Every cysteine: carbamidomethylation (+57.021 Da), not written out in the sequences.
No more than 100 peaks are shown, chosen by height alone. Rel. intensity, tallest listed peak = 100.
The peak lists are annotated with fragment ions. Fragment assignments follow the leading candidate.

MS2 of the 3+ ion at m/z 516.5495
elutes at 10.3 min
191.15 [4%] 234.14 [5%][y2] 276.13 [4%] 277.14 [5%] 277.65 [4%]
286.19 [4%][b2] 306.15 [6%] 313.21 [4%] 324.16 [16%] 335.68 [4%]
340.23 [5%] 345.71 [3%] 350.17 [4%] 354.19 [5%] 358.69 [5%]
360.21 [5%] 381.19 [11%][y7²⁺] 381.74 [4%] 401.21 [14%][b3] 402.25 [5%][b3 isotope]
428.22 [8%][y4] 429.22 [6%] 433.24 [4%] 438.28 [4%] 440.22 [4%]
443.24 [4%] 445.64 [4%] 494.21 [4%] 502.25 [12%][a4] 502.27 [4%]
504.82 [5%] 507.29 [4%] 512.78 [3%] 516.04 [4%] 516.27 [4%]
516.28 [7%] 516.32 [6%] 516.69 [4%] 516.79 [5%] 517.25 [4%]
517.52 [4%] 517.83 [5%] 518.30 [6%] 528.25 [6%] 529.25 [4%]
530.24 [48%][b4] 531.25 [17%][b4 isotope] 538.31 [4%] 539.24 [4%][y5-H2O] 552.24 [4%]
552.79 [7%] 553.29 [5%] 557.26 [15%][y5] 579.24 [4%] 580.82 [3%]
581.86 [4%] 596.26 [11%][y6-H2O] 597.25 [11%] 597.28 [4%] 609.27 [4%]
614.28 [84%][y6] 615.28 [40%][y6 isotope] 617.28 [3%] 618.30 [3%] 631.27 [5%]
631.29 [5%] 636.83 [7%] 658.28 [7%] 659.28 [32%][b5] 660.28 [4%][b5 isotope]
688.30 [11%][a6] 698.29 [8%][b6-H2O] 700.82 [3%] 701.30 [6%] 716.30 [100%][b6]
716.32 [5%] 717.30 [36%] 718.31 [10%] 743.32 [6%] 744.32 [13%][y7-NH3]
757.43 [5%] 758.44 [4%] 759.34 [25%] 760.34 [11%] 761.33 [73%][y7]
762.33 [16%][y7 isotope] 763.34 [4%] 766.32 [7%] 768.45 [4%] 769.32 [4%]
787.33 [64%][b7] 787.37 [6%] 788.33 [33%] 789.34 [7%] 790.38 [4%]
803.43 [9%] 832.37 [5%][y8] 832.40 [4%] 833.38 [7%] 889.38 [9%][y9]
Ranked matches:
* REDEEGAFGEHGSQ, probability 99%
Modifications: none
Molecular formula: C62H90N20O27
Theoretical neutral mass: 1546.6284 Da
Precursor error: -1.1 ppm
Bonds covered: 10 of 13
Measured neutral mass: 1546.627 Da
Cleavage: one end was not made by the enzyme
Order not shown by the fragments: R1-E2, H11-G12, S13-Q14

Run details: The sample material stems from Homo sapiens. Retina homogenised, reduced/alkylated, in-solution digestion with trypsin, chymotrypsin or LysC+AspN; Evosep One C18 (30 samples/day), timsTOF Pro 2, positive mode dda-PASEF. Recorded for this sample: material: neural retina; clinical group: healthy (no visual impairment). Enzymatic digestion was performed using chymotrypsin. Instrument of acquisition: timsTOF Pro 2. MS2 resolution: low (0.5 m/z tolerance).